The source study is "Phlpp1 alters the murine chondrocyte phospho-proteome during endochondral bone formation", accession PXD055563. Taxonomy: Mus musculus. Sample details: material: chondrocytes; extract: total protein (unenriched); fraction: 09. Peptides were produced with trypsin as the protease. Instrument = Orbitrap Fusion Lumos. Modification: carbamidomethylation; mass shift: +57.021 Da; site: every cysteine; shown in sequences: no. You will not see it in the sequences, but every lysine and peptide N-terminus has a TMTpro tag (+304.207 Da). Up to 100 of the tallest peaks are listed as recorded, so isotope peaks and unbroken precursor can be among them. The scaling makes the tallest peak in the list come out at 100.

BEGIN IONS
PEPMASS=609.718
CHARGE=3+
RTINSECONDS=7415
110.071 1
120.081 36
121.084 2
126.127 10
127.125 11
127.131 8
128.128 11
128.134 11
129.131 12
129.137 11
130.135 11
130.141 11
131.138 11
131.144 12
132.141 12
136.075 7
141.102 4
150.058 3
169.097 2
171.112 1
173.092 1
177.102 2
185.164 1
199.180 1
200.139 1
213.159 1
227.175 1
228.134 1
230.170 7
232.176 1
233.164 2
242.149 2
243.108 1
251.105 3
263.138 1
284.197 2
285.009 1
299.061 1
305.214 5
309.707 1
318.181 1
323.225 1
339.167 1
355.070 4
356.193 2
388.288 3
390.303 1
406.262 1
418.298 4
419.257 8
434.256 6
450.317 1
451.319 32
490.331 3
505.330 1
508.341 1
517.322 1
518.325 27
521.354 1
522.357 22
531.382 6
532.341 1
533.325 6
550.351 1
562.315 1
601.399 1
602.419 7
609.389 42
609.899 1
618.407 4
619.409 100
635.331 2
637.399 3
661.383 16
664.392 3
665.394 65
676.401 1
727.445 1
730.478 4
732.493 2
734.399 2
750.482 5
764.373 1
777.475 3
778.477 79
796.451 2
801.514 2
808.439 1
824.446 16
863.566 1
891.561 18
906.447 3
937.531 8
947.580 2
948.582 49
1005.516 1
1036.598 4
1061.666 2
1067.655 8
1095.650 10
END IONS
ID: NVFLLGFIPAK
Estimated confidence: 99%
Modifications: only the fixed ones
Molecular formula: C77[13C]14H145N15[15N]4O19
Backbone bonds with an ion: 10 of 10
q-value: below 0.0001
Protein: Regulator of nonsense transcripts 1 (Upf1, Q9EPU0)
Taxon: Mus musculus
Observed mass: 1826.132 Da
Residues whose order the peaks leave open: none
Assigned peaks:
immonium F: 120.081
immonium F isotope: 121.084
reporter: 126.127
reporter: 127.125
reporter: 127.131
reporter: 128.128
reporter: 128.134
reporter: 129.131
reporter: 129.137
reporter: 130.135
reporter: 130.141
reporter: 131.138
reporter: 131.144
reporter: 132.141
internal PA-CO: 141.102
internal PA: 169.097
internal LG: 171.112
internal LL-CO: 199.180
internal LL: 227.175
internal LLG: 284.197
intact tag: 305.214
internal LGF: 318.181
b1: 419.257
y1: 451.319
a2: 490.331
y2-NH3: 505.330
b2: 518.325
y2: 522.357
y3-H2O: 601.399
y3: 619.409
a3: 637.399
b3: 665.394
y4: 732.493
a4: 750.482
b4: 778.477
a5: 863.566
b5: 891.561
b6: 948.582
a7: 1067.655
b7: 1095.650